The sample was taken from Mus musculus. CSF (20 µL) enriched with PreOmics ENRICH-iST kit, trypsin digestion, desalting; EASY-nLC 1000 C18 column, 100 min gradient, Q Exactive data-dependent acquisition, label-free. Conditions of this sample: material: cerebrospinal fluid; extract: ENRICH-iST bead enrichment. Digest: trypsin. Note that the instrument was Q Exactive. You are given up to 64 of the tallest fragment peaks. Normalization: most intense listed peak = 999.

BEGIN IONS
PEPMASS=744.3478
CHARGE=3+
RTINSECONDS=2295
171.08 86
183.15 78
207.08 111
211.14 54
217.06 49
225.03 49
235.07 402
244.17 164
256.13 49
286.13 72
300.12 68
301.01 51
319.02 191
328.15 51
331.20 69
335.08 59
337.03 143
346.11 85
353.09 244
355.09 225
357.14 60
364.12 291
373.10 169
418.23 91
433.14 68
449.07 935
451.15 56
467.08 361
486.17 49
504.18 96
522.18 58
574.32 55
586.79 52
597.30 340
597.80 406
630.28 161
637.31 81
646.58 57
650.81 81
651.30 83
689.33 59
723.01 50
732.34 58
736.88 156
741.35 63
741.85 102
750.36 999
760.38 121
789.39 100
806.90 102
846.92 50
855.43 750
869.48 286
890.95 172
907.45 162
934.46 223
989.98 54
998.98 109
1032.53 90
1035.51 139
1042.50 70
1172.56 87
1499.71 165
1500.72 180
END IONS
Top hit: M[Oxidation]SESAPLPETHQFGEGVSSPK - confident
Modified residues: oxidation on M1
Calculated mass: 2230.0212 Da
Precursor mass error: +0.2 ppm
Explained intensity: 56%
Backbone bonds with an ion: 16 of 20
Measured neutral mass: 2230.022 Da
Peak labels: 171.08 b2-CH4SO | 183.15 internal PL-CO | 207.08 a2 | 211.14 internal PL | 217.06 b2-H2O | 235.07 b2 | 244.17 y2 | 256.13 internal SAP | 300.12 b3-CH4SO | 328.15 internal PET | 331.20 y3 | 346.11 b3-H2O | 364.12 b3 | 418.23 y4 | 433.14 b4-H2O | 451.15 b4 | 504.18 b5-H2O | 522.18 b5 | 574.32 y6 | 586.79 y11++ | 637.31 y12++ | 723.01 precursor-CH4SO+++ | 741.35 y14-H2O++ | 741.85 y14-NH3++ | 750.36 y14++ | 760.38 y8 | 806.90 y15++ | 855.43 y16++ | 890.95 y17++ | 907.45 y9 | 934.46 y18++ | 989.98 y19-H2O++ | 998.98 y19++ | 1035.51 y10 | 1042.50 y20++ | 1172.56 y11 | 1499.71 y14 | 1500.72 y14 iso1